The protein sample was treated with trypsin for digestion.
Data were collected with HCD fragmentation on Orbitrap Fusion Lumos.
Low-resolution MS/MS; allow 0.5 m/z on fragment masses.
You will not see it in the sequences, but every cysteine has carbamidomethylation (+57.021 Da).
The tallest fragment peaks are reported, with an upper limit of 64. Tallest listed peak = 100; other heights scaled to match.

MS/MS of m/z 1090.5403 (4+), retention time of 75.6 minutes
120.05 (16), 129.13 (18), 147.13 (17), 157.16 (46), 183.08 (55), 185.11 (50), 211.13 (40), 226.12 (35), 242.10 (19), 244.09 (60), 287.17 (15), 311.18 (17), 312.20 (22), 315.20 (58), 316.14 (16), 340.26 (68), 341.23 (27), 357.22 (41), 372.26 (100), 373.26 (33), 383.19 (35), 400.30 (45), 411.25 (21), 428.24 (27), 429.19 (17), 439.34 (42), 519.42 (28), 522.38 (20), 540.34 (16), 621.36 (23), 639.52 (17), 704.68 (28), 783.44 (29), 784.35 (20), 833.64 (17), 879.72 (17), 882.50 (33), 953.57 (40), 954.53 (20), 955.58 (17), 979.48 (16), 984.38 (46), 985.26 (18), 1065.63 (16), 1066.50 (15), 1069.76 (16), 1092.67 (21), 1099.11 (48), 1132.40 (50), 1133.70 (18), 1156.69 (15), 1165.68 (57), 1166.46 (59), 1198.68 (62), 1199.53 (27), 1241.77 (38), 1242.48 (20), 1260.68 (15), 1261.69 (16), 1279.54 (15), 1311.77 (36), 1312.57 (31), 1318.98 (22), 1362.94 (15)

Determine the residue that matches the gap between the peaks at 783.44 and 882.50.
Observed 99.06, residue mass 99.07, matched to valine (V).

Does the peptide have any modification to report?
No.

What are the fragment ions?
120.05: imm(F), 129.13: y1-H2O, 147.13: y1, 157.16: a2, 185.11: b2, 242.10: b3, 357.22: b4, 372.26: y3, 373.26: y3 M+1, 428.24: b5, 519.42: y4, 704.68: y12^2, 783.44: y6, 833.64: y14^2, 879.72: y22^3, 882.50: y7, 953.57: y8, 954.53: y8 M+1, 984.38: y25^3, 1065.63: y27^3, 1156.69: y19^2, 1165.68: b12, 1198.68: y31^3, 1260.68: y11, 1318.98: y22^2

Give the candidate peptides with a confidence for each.
LAGDAPLEVTVVDELNSPVKCDIEEEEFGLHAVTYFPQK, probability 98%

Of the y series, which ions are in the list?
y1, y3, y4, y6, y7, y8, y11, y12, y14, y19, y22, y25, y27 and y31.

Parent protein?
Calponin-homology (CH) domain-containing protein (A0A913WYH0), residues 1178 to 1216; it is shared, with other genes numbering 1.